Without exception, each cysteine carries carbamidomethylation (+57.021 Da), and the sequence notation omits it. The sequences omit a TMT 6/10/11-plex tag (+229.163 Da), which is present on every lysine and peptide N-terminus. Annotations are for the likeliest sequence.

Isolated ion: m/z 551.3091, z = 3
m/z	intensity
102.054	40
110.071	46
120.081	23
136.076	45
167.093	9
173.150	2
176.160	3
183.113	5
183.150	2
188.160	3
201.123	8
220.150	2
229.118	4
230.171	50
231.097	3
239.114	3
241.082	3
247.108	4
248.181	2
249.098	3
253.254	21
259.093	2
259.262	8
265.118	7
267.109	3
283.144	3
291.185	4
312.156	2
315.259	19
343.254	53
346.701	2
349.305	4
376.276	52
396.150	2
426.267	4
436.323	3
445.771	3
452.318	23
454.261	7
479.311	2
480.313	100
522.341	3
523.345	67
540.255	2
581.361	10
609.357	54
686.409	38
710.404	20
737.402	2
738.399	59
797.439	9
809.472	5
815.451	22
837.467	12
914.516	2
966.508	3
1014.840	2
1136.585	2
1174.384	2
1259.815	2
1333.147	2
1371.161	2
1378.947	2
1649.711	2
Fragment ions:
| m/z | ion |
|---|---|
| 376.276 | y1 +K |
| 523.345 | y2 +F |
| 686.409 | y3 +Y |
| 815.451 | y4 +E |
| 914.516 | y5 +V |
| 343.254 | b1 +L |
| 480.313 | b2 +H |
| 609.357 | b3 +E |
| 738.399 | b4 +E |
| 837.467 | b5 +V |
| 966.508 | b6 +E |
| 797.439 | y4-H2O |
| 315.259 | a1 |
| 452.318 | a2 |
| 581.361 | a3 |
| 710.404 | a4 |
| 809.472 | a5 |
| 201.123 | int EV-CO |
| 229.118 | int EV |
| 231.097 | int EE-CO |
| 239.114 | int HE-CO |
| 241.082 | int EE-H2O |
| 249.098 | int HE-H2O |
| 259.093 | int EE |
| 267.109 | int HE |
| 396.150 | int HEE |
| 102.054 | immonium E |
| 110.071 | immonium H |
| 120.081 | immonium F |
| 136.076 | immonium Y |
| 230.171 | tag ion |
Proposed peptides:
* LHEEVEYFK [very strong]
Elemental formula: C72[13C]8H120N14[15N]2O21
Calculated monoisotopic mass: 1650.9023 Da
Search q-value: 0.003
Measured neutral mass: 1650.905 Da
Termini: one end was not made by the enzyme
Order taken from the database: none

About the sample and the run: Sample from Mytilus galloprovincialis. Protease: trypsin. Acquisition was done on LTQ Orbitrap Elite.